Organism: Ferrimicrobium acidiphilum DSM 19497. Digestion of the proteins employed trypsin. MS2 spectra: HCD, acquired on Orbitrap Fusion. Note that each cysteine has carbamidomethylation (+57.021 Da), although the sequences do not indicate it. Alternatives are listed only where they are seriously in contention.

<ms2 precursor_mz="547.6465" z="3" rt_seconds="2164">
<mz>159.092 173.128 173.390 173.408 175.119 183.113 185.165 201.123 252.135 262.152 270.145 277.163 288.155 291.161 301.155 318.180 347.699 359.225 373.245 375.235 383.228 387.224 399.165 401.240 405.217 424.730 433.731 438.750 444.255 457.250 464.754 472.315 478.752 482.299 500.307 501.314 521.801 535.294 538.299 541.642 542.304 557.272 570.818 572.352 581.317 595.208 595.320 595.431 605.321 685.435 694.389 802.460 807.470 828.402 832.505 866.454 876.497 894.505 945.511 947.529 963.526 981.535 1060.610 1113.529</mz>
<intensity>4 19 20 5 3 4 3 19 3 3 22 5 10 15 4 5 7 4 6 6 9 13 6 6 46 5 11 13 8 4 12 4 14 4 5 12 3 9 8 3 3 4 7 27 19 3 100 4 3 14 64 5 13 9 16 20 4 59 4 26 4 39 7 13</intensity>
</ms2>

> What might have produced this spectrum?
RSLSHLDFLAINVR [0.99]

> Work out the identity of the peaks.
y1 = 175.119 | y4 = 501.314 | y5 = 572.352 | y6 = 685.435 | y7 = 832.505 | y8 = 947.529 | y9 = 1060.610 | b4 = 444.255 | b5 = 581.317 | b5++ = 291.161 | b6++ = 347.699 | b7++ = 405.217 | b8++ = 478.752 | b9++ = 535.294 | b10++ = 570.818 | y9-H2O++ = 521.801 | prec-H2O+++ = 541.642 | internal-SLS-H2O = 270.145 | internal-SLS = 288.155